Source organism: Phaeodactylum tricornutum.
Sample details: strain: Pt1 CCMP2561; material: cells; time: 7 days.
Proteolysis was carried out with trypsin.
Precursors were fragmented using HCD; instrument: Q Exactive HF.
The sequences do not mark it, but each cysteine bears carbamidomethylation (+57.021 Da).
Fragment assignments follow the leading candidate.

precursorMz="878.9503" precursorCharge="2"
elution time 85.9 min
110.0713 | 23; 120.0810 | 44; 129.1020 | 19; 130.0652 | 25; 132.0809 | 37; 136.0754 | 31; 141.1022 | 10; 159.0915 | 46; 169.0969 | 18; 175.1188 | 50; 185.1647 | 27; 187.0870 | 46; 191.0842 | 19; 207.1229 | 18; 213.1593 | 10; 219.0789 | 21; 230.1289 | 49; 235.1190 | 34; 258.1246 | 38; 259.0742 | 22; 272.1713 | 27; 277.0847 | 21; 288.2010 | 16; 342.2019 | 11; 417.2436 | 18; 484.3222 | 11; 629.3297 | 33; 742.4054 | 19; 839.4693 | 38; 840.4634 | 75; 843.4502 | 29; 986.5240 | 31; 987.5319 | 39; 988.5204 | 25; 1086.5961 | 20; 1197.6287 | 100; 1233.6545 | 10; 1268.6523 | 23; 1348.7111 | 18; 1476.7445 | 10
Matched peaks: 175.1188 y1 | 288.2010 y2 | 417.2436 y3 | 629.3297 y5 | 742.4054 y6 | 843.4502 y7 | 1197.6287 y10 | 1268.6523 y11 | 213.1593 b2 | 342.2019 b3 | 185.1647 a2 | 159.0915 immonium W
Hits:
  VIEM[+15.9949]APAWTLPDELR | 99%
Formula: C79H125N19O24S
Share of listed intensity explained: 33%
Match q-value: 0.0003
Taxon: Phaeodactylum tricornutum
Neutral mass: 1755.886 Da
Residues whose order the peaks leave open: V1-I2, P6-W8, P11-D12